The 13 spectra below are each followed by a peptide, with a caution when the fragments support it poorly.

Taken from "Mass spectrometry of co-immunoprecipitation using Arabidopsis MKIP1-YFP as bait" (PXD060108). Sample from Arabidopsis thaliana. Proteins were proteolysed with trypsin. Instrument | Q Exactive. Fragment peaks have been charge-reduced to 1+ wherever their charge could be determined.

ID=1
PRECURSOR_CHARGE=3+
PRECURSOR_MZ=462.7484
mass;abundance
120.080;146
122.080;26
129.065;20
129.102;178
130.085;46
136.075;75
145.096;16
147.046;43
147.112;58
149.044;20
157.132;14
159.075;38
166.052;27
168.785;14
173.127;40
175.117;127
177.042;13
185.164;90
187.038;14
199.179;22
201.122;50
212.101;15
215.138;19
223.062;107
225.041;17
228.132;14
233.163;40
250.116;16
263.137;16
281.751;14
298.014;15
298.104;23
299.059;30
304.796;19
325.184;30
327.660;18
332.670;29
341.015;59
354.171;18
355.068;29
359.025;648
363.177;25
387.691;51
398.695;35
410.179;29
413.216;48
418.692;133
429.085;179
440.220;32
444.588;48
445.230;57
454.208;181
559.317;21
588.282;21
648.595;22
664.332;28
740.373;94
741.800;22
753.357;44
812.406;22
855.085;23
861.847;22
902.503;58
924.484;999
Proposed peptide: unidentified

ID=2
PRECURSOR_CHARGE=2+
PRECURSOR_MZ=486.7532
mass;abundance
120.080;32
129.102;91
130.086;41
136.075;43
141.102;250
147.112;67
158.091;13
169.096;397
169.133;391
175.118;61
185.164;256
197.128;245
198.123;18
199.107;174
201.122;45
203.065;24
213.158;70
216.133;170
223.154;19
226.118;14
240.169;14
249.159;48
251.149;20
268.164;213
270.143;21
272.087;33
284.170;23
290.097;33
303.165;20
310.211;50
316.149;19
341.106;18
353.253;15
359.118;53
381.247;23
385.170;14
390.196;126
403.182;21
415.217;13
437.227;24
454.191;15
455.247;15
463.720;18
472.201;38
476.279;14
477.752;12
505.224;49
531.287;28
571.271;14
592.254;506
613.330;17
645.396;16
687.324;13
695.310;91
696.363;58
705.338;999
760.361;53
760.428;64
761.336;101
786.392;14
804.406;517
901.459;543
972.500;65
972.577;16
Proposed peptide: APATTPEASK
Match confidence: 0.50
Alternative assignments: none of these (prob. 0.50)
Interpreted peaks: 147.112: y1, 804.406: y8, 901.459: y9, 169.096: b2, 129.102: y1-18, 130.086: y1-17, 216.133: y2-18, 786.392: y8-18, 141.102: a2, 972.500: parent, 270.143: int(PAT), 385.170: int(PEAS)

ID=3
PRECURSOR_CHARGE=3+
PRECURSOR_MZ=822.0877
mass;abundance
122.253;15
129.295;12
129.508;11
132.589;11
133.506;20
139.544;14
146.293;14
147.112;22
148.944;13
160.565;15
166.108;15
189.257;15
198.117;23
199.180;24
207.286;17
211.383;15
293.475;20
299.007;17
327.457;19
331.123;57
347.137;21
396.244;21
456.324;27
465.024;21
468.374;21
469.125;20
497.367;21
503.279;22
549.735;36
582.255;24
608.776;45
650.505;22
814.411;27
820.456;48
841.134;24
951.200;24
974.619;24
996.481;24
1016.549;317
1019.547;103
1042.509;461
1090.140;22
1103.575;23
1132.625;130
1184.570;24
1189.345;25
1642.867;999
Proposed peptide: TNDLAGDGTTTSVVLAQGFIAEGVK
Match confidence: 0.90
Alternative assignments: none found
PTMs: none
Calculated monoisotopic mass: 2463.2493 Da
Share of listed intensity explained: 13%
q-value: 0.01
Interpreted peaks: 147.112: y1, 503.279: y5, 820.456: y8, 1019.547: y10, 1132.625: y11, 331.123: b3

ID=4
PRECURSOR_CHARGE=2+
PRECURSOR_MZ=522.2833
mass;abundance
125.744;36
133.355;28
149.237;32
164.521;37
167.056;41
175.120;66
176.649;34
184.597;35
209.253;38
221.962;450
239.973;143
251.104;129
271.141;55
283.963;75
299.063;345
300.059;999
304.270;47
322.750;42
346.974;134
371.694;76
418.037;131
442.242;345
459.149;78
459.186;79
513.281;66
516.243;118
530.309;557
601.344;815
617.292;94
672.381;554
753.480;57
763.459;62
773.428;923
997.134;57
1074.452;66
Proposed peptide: no peptide assigned

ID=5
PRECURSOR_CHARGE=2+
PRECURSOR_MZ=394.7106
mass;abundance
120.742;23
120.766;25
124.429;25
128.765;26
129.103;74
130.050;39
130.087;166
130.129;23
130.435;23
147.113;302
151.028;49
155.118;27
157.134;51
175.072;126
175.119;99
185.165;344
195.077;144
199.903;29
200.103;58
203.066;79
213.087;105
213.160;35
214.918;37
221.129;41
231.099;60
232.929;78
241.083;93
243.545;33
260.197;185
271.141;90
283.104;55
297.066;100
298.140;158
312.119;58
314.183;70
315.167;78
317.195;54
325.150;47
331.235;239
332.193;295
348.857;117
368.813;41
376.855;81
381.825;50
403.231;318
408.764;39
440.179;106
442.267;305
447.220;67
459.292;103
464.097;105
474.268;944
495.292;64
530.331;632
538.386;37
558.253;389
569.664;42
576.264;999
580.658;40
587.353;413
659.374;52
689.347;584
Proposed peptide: EEAQAIK
Match confidence: 0.98
Alternative assignments: none found
PTMs: none
Calculated monoisotopic mass: 787.4076 Da
Share of listed intensity explained: 27%
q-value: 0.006
Interpreted peaks: 147.113: y1, 260.197: y2, 331.235: y3, 459.292: y4, 530.331: y5, 659.374: y6, 129.103: y1-18, 130.087: y1-17, 442.267: y4-17, 241.083: b2-18, 312.119: b3-18, 440.179: b4-18, 231.099: a2, 271.141: int(AQA)

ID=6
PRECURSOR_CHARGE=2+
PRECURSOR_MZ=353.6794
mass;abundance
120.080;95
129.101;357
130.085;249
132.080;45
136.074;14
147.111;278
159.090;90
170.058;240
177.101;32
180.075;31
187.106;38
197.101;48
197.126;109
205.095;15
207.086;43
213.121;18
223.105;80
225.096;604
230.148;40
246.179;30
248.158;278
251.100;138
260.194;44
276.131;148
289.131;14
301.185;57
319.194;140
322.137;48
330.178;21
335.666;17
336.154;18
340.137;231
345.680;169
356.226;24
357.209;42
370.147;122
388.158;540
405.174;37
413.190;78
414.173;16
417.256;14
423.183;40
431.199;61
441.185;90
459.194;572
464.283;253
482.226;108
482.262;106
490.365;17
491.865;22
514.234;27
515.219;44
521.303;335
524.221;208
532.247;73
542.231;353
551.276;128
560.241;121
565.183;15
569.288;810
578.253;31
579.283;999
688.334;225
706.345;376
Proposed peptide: unknown

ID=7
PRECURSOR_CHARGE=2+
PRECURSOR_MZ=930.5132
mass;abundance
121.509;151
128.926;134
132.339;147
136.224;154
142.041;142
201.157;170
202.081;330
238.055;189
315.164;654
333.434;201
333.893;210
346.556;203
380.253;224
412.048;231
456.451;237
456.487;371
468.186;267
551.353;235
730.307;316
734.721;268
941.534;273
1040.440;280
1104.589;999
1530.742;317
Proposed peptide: SNLLSIQYNPIDEIIK
Match confidence: 0.75
Alternative assignments: none of these (prob. 0.25)
Interpreted peaks: 941.534: y8, 1104.589: y9, 202.081: b2, 315.164: b3

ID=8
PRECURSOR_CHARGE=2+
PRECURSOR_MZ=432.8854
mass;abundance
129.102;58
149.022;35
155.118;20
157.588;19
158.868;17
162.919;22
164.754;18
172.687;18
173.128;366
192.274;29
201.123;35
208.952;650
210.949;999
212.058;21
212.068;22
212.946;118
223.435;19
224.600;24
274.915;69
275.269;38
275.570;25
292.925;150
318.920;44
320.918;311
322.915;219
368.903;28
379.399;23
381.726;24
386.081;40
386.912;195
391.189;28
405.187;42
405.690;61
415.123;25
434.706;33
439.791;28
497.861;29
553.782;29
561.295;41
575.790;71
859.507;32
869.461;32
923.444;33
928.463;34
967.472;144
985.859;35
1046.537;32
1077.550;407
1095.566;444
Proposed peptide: unknown

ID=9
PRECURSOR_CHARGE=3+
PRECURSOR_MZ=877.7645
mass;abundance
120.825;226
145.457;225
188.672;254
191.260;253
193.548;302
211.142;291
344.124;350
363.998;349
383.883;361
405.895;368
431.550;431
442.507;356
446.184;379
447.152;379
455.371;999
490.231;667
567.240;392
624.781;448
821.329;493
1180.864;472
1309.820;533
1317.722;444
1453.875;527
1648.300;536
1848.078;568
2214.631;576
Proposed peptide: not identified

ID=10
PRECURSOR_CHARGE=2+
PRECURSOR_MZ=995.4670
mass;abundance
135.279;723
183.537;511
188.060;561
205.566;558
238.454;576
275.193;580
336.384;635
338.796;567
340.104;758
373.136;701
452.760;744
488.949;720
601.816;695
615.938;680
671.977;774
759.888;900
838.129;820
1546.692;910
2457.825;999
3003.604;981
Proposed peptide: no confident match

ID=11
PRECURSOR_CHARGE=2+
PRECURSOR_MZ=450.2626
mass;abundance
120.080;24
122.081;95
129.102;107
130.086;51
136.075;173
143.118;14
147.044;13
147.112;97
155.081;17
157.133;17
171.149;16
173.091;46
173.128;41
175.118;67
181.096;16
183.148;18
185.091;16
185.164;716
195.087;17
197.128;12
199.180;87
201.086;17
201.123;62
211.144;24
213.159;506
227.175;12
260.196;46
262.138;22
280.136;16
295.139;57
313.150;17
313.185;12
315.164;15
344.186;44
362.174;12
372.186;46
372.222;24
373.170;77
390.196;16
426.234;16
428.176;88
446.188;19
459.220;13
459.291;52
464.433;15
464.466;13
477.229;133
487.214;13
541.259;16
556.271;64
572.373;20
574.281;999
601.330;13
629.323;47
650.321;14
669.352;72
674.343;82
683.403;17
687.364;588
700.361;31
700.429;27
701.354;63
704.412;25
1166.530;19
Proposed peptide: VILPSQDK
Match confidence: 0.98
Alternative assignments: none found
PTMs: none
Calculated monoisotopic mass: 898.5124 Da
Share of listed intensity explained: 76%
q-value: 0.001
Interpreted peaks: 147.112: y1, 262.138: y2, 390.196: y3, 477.229: y4, 574.281: y5, 687.364: y6, 344.186: y6^2+, 213.159: b2, 129.102: y1-18, 130.086: y1-17, 372.186: y3-18, 373.170: y3-17, 459.220: y4-18, 556.271: y5-18, 669.352: y6-18, 185.164: a2, 183.148: int(LP-28), 185.091: int(PS), 199.180: int(IL-28), 211.144: int(LP), 227.175: int(IL), 295.139: int(PSQ-18), 313.150: int(PSQ), 426.234: int(LPSQ), 428.176: int(PSQD)

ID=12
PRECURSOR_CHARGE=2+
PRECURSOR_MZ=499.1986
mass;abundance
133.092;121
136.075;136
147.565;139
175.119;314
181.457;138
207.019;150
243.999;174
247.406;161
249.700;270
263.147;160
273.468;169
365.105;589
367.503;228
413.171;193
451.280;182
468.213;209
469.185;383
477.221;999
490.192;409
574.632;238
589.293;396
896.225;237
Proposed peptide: unassigned

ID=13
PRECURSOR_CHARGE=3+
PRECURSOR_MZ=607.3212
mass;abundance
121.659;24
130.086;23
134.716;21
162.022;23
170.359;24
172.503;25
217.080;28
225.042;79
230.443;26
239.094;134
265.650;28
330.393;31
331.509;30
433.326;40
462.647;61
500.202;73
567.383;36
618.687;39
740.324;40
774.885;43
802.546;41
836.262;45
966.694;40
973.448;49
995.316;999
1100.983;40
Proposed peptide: no confident match